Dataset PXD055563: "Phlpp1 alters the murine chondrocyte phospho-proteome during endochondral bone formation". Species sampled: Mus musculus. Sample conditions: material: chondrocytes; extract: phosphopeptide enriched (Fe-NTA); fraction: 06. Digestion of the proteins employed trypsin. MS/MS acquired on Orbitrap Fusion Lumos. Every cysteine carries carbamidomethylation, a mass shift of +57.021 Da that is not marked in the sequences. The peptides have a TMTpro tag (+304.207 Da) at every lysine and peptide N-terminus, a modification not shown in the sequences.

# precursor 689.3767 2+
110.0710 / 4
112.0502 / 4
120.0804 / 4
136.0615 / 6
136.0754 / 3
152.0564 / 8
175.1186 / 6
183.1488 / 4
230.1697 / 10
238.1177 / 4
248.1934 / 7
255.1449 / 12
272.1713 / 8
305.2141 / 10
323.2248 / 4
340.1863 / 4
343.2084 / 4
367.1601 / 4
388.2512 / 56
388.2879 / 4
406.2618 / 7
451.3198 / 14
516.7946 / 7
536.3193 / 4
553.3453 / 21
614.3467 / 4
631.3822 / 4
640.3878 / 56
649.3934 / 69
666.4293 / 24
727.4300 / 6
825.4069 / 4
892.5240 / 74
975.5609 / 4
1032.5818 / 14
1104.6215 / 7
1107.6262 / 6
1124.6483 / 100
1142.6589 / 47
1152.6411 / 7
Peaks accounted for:
y1 +R: 175.1186
y2 +P: 272.1713
y3 +A: 343.2084
y5 +PL: 553.3453
y6 +L: 666.4293
y8 +PE: 892.5240
b4: 825.4069
y2-NH3: 255.1449
y5-NH3: 536.3193
b3-H3PO4: 614.3467
b4-H3PO4: 727.4300
precursor-H3PO4^2: 640.3878
internal-PEL: 340.1863
intact tag: 305.2141
Candidate peptides:
* T[+79.9663]PELPLAPR, near certain
Mods: phosphorylation on T1; Calculated monoisotopic mass: 1376.7390 Da; Precursor mass error: -0.1 ppm; Intensity explained: 37%; Cleavages seen: 6 of 8; Source protein: Nuclear receptor corepressor 2 (Ncor2, Q9WU42); Species: Mus musculus; Stretches of unproven order: P2-E3, P5-L6